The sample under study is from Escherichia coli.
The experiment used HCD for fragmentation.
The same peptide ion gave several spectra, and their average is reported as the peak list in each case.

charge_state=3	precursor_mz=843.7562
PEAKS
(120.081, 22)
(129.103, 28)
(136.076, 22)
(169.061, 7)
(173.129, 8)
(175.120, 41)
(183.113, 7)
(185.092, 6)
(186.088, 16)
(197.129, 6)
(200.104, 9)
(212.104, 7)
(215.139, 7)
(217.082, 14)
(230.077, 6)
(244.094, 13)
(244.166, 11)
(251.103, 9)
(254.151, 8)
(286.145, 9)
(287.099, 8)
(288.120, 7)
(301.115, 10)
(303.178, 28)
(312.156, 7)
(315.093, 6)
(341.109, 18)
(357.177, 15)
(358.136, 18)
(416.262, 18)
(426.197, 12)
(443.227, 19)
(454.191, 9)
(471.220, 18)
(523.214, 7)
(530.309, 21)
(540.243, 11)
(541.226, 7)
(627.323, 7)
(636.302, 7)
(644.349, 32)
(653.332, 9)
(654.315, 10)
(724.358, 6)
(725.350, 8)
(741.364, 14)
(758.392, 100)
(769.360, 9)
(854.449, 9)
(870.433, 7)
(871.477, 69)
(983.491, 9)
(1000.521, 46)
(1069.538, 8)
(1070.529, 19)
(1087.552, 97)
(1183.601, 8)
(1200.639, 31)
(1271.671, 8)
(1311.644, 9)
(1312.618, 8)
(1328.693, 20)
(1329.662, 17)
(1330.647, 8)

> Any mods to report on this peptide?
No, none to report.

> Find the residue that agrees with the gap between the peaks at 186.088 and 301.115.
The difference is 115.027, which corresponds to aspartate (D), residue mass 115.027.

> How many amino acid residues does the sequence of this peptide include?
Length: 24 residues.

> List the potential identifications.
ANDGISLAQTTEGALSEINNNLQR - almost certain, 99%

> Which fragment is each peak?
169.06 b2-NH3 | 175.12 y1 | 186.09 b2 | 200.10 int. AQ | 217.08 int. SE | 230.08 int. ND | 286.15 int. DGI | 287.10 int. NDG | 288.12 int. TEG | 301.12 b3 | 303.18 y2 | 341.11 b4-NH3 | 357.18 int. EIN | 358.14 b4 | 416.26 y3 | 443.23 a5 | 454.19 b5-NH3 | 471.22 b5 | 530.31 y4 | 540.24 b6-H2O | 541.23 b6-NH3 | 627.32 y5-NH3 | 644.35 y5 | 653.33 b7-H2O | 654.32 b7-NH3 | 724.36 b8-H2O | 725.35 b8-NH3 | 741.36 y6-NH3 | 758.39 y6 | 854.45 y7-NH3 | 870.43 b9 | 871.48 y7 | 983.49 y8-NH3 | 1000.52 y8 | 1069.54 y9-H2O | 1070.53 y9-NH3 | 1087.55 y9 | 1200.64 y10 | 1271.67 y11 | 1328.69 y12